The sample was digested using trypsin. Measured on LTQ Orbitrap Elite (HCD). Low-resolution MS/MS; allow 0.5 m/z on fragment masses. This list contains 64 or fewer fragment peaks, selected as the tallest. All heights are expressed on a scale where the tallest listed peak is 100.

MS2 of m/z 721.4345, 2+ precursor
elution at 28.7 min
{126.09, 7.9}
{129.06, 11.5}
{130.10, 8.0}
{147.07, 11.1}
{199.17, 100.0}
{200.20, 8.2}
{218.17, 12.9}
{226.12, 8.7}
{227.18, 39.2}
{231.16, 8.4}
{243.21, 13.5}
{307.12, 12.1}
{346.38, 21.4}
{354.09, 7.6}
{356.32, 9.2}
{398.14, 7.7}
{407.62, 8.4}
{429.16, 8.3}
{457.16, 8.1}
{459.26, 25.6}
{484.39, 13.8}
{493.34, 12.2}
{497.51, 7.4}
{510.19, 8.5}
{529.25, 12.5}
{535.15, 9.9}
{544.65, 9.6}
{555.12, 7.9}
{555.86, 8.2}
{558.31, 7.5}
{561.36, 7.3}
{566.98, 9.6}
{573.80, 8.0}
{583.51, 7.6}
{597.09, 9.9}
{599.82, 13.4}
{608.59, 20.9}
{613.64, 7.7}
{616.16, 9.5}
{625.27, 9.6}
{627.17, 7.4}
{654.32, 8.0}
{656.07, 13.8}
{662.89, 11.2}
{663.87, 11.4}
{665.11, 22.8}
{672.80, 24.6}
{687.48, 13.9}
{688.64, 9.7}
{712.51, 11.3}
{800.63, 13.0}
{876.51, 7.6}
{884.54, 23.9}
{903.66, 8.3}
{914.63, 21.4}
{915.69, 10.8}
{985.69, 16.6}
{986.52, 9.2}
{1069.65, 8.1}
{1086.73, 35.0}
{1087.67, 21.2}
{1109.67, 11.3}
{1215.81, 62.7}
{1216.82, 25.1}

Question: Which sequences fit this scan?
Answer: IIETANLEVIKAK
Reliability: 0.99
Competing matches: none close

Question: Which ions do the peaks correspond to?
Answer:
147.07 y1
199.17 a2
218.17 y2
227.18 b2
346.38 y3
356.32 b3
459.26 y4
493.34 y9 2+
558.31 y5
608.59 y11 2+
665.11 y12 2+
687.48 y6
712.51 precursor-H2O 2+
800.63 y7
884.54 b8
914.63 y8
915.69 y8 isotope
985.69 y9
986.52 y9 isotope
1069.65 y10-NH3
1086.73 y10
1087.67 y10 isotope
1215.81 y11
1216.82 y11 isotope

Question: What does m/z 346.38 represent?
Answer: At m/z 346.38 the ion is y3, which denotes the last 3 residues (KAK), charge 1+.

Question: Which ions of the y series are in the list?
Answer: y1, y2, y3, y4, y5, y6, y7, y8, y9, y10, y11 and y12.

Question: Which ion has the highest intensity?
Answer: m/z 199.17 is labelled a2, which refers to the first 2 residues (II), charge 1+, minus CO.